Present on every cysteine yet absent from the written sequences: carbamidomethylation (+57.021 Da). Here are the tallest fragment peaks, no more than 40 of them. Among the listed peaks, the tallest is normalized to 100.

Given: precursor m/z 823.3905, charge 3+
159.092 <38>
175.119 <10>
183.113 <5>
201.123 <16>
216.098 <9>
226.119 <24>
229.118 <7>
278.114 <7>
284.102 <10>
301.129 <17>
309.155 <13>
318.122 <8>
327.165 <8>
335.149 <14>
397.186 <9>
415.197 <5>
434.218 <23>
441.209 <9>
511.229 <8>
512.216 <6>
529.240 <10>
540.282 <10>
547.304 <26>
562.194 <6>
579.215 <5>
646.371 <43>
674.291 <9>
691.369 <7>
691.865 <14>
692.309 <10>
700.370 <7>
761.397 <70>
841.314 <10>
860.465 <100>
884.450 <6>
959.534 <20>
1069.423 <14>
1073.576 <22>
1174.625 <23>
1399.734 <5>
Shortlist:
* EVWNYDFDPQTNVVDVLVCR	almost certain, 99%
PTMs: only the fixed ones; Calculated mass: 2467.1478 Da; Precursor error: +0.8 ppm; Share of listed intensity explained: 92%; Bonds covered: 15 of 19; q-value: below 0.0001; Precursor neutral mass: 2467.150 Da; Order not shown by the fragments: E1-V2, D6-D8, P9-Q10
Peak identities:
y(1) +R	175.119
y(2) +C	335.149
y(3) +V	434.218
y(4) +L	547.304
y(5) +V	646.371
y(6) +D	761.397
y(7) +V	860.465
y(8) +V	959.534
y(9) +N	1073.576
y(10) +T	1174.625
y(12) +PQ	1399.734
y(12)++	700.370
b(2) +EV	229.118
b(3) +W	415.197
b(4) +N	529.240
b(5) +Y	692.309
b(8) +DFD	1069.423
y(2)-NH3	318.122
y(12)-H2O++	691.369
y(12)-NH3++	691.865
b(3)-H2O	397.186
b(4)-H2O	511.229
b(4)-NH3	512.216
b(5)-H2O	674.291
a(2)	201.123
TN internal	216.098
PQ internal	226.119
NY internal	278.114
WN internal	301.129
PQT-H2O internal	309.155
PQT internal	327.165
PQTN internal	441.209
W immonium	159.092

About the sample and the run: Recorded for this sample: organism: Bdellovibrio bacteriovorus; material: cells; extract: whole cell extract; method: Q Exactive, HCD, 120 min gradient. Protease for the digest: trypsin. The experiment used HCD for fragmentation.